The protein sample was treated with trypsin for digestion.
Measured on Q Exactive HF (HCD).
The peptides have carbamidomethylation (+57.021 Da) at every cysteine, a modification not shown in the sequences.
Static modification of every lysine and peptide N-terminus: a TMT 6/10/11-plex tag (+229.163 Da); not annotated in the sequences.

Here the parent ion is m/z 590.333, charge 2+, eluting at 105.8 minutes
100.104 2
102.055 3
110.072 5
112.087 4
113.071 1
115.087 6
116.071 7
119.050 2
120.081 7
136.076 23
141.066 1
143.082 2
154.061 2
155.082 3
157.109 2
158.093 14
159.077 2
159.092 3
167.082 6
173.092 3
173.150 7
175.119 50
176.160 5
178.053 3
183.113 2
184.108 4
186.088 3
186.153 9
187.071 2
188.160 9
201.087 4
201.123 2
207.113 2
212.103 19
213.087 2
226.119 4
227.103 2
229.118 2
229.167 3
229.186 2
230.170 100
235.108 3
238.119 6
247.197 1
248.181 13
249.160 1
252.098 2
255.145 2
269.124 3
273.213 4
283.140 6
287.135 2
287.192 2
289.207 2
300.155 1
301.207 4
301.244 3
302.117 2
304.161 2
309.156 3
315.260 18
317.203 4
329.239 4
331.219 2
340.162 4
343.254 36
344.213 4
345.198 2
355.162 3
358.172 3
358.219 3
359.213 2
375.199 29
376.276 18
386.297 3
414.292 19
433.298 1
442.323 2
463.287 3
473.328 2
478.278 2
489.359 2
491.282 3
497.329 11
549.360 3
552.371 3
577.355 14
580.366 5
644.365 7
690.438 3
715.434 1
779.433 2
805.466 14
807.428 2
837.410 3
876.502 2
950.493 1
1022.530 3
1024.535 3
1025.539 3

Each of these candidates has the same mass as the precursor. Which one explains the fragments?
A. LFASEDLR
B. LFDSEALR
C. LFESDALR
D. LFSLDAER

LFSLDAER, candidate D. b and y ions matched: 3 for A, 3 for B, 3 for C and 9 for D.

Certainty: firm
Fragment annotation: 230.170 = whole tag, 175.119 = y1, 343.254 = b1, 375.199 = y3, 315.260 = a1, 158.093 = y1-NH3, 805.466 = b5, 577.355 = b3, 120.081 = imm(F), 112.087 = imm(R-NH3), 549.360 = a3, 690.438 = b4, 837.410 = y7, 102.055 = imm(E), 358.172 = y3-NH3, 157.109 = y1-H2O, 876.502 = b6, 287.135 = y2-NH3, 304.161 = y2, 300.155 = int LDA